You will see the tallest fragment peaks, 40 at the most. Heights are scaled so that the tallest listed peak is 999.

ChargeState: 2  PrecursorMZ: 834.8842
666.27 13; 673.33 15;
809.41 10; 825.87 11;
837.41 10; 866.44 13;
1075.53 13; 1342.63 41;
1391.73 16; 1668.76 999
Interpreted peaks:
m/z 809.41: y6
m/z 866.44: y7 +G
m/z 1342.63: y11
m/z 666.27: b5
m/z 825.87: precursor-H2O²⁺
m/z 1668.76: precursor
Suggested sequence: YYHMAHGK(hib)DFASR
Chance of being right: 40%
Measured neutral mass: 1667.754 Da

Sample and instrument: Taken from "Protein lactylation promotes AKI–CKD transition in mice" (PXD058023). The sample analysed here came from Mus musculus. Recorded for this sample: material: kidney. Digestion was done with trypsin. Measured on timsTOF Pro. Multiply charged fragments may be listed at their singly charged m/z, since the data were charge-deconvoluted.